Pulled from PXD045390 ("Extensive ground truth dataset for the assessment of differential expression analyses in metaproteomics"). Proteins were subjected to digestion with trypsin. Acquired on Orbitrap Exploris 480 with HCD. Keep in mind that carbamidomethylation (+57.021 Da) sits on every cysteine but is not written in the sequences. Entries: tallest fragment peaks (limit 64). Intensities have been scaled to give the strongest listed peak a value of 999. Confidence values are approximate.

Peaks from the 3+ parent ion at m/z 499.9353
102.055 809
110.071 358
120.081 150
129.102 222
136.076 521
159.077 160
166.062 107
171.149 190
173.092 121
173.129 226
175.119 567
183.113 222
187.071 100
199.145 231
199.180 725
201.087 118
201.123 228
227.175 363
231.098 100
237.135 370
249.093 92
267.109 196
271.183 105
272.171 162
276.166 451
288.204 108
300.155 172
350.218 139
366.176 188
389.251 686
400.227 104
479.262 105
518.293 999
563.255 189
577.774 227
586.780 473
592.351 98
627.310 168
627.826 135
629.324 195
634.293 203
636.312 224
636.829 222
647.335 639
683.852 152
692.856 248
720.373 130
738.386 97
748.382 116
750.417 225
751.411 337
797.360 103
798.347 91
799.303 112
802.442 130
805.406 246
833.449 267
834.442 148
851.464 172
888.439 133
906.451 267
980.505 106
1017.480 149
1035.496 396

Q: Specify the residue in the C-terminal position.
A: R, arginine.

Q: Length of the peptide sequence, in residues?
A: 13 amino acid residues.

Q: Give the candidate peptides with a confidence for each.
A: ILVHETGTEELTR [secure]

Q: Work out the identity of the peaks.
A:
102.055  E immonium
110.071  H immonium
159.077  int. TG
175.119  y1
199.180  a2
227.175  b2
231.098  int. ET
237.135  int. VH
267.109  int. HE
276.166  y2
350.218  int. LVH
366.176  int. VHE
389.251  y3
479.262  int. LVHE
518.293  y4
577.774  y10-H2O^2+
586.780  y10^2+
592.351  b5
627.310  y11-H2O^2+
629.324  y5-H2O
636.312  y11^2+
647.335  y5
683.852  y12-H2O^2+
692.856  y12^2+
748.382  y6
750.417  b7
805.406  y7
833.449  b8-H2O
851.464  b8
888.439  y8-H2O
906.451  y8
980.505  b9
1017.480  y9-H2O
1035.496  y9

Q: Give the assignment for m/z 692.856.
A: m/z 692.856 = y12^2+; the last 12 residues (LVHETGTEELTR), charge 2+.

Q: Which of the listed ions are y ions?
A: y1, y2, y3, y4, y5, y6, y7, y8, y9, y10, y11 and y12.

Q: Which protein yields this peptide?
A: Sulfite reductase (cysI, Q1MGY5, Rhizobium johnstonii), residues 253 to 265; the same sequence is also encoded elsewhere (other genes: 17).

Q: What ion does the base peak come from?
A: You are looking at y4 at m/z 518.293, which corresponds to the last 4 residues (ELTR), charge 1+.